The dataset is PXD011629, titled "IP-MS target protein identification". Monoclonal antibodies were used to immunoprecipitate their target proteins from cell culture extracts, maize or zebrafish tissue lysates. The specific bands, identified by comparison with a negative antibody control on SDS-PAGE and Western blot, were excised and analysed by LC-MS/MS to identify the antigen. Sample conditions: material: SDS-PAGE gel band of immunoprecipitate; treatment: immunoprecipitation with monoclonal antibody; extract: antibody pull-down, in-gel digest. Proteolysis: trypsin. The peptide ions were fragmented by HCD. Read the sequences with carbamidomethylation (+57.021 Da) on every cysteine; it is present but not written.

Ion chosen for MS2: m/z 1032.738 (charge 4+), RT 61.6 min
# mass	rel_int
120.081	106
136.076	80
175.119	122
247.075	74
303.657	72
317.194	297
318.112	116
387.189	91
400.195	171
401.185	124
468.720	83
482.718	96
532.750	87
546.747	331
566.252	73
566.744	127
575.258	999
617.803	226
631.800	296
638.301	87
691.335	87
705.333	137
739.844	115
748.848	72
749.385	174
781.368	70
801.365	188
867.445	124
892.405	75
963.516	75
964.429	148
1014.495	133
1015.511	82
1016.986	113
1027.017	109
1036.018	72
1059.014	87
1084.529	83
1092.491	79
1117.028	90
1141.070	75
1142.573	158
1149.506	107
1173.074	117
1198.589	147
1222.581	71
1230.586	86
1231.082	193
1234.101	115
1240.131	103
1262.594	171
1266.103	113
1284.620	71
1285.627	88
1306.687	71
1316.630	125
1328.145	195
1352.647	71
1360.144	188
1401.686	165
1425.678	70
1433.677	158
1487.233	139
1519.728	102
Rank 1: RQDHTYYQGLFSTADLDSM(+15.99)LRNEEVQFGQHLDAAR
Assignment confidence: very high, 99%
Formula: C177H267N53O60S | Explained intensity: 72% | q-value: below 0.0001 | Source protein: Ribosomal oxygenase 1 (RIOX1, Q9H6W3) | Location: 232-266 | Taxon: Homo sapiens | Order not fixed by the main ion series: R1-D3, H4-T5, L16-D17, S18-V25, Q26-F27, G28-D32
Annotation:
575.258 → b9++
546.747 → b8++
317.194 → y3
631.800 → b10++
1328.145 → y24-CH4SO++
1231.082 → y21++ isotope
1360.144 → y24++
801.365 → b6
1262.594 → b10
400.195 → b3
1401.686 → y25-CH4SO++
1142.573 → y10
1433.677 → y25++
964.429 → b7
1198.589 → y21-CH4SO++
705.333 → b11++
566.744 → b9-NH3++
1316.630 → y23++
867.445 → y8
401.185 → b6++
175.119 → y1
1173.074 → y20++
1234.101 → y22-CH4SO++
739.844 → b12-H2O++
1266.103 → y22++
1027.017 → y18-CH4SO++
1149.506 → b9
120.081 → imm. F
482.718 → b7++
1059.014 → y18++
638.301 → b5
1230.586 → y21++
136.076 → imm. Y
1092.491 → b8
892.405 → b15++
1141.070 → y20-CH4SO++
566.252 → b9-H2O++
748.848 → b12++
1284.620 → y23-CH4SO++